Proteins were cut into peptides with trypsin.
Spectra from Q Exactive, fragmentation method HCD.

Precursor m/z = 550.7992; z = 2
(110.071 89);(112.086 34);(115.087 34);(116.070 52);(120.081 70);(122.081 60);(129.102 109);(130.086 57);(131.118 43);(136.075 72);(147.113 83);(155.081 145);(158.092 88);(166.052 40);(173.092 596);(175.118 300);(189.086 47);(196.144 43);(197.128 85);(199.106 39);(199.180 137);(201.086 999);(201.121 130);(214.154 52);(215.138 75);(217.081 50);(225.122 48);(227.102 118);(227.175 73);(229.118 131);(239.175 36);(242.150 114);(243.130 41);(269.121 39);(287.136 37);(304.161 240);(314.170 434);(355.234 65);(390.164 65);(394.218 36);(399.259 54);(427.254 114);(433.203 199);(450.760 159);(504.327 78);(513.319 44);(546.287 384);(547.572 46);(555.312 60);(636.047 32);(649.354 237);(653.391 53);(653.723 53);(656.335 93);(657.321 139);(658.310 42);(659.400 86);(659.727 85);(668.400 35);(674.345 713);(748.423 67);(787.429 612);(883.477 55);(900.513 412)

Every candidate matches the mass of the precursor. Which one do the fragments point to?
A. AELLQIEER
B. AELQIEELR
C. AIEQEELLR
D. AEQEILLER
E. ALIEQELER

A (AELLQIEER).

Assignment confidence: confident
Explained peaks: 175.118: y1+ +R, 304.161: y2+ +E, 433.203: y3+ +E, 546.287: y4+ +I, 674.345: y5+ +Q, 787.429: y6+ +L, 394.218: y6++, 900.513: y7+ +L, 450.760: y7++, 201.086: b2+ +AE, 314.170: b3+ +L, 427.254: b4+ +L, 555.312: b5+ +Q, 668.400: b6+ +I, 158.092: y1-NH3+, 287.136: y2-NH3+, 656.335: y5-H2O+, 657.321: y5-NH3+, 173.092: a2+, 399.259: a4+, 199.180: int. LL-CO, 214.154: int. LQ-CO, 227.175: int. LL, 242.150: int. LQ, 355.234: int. LLQ, 112.086: R-NH3 immonium